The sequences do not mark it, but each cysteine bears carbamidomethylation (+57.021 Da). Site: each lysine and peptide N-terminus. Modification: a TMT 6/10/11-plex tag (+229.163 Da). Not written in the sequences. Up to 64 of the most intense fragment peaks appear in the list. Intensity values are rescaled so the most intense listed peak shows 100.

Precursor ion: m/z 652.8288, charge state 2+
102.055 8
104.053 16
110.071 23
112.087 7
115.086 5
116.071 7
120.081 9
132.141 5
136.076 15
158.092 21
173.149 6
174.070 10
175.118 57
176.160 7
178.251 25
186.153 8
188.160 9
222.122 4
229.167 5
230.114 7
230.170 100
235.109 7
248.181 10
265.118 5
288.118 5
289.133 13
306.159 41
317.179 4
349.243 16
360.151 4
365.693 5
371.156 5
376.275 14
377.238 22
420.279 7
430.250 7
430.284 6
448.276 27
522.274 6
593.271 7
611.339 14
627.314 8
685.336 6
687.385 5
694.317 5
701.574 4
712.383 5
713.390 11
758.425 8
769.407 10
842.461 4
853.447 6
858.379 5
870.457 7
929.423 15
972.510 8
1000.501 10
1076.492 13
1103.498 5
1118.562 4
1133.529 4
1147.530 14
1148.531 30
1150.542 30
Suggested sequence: FAYTGTEMR
Certainty: 0.99
PTMs: only the fixed ones | Formula: C55[13C]4H90N13[15N]O17S | Theoretical neutral mass: 1303.6434 Da | Precursor error: -0.2 ppm | Matched intensity: 52% | Order not fixed by the main ion series: none
Fragment assignments: {"175.118": "y1", "306.159": "y2", "593.271": "y5", "694.317": "y6", "377.238": "b1", "448.276": "b2", "611.339": "b3", "712.383": "b4", "769.407": "b5", "870.457": "b6", "158.092": "y1-NH3", "289.133": "y2-NH3", "349.243": "a1", "420.279": "a2", "842.461": "a6", "288.118": "internal GTE", "102.055": "imm. E", "104.053": "imm. M", "112.087": "imm. R-NH3", "120.081": "imm. F", "136.076": "imm. Y", "230.170": "tag ion"}

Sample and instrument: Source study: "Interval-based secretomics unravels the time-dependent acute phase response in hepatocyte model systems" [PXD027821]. Organism: Homo sapiens. Sample details: material: secretome (cell culture supernatant). The enzyme used for digestion was trypsin. Note that the instrument was Q Exactive.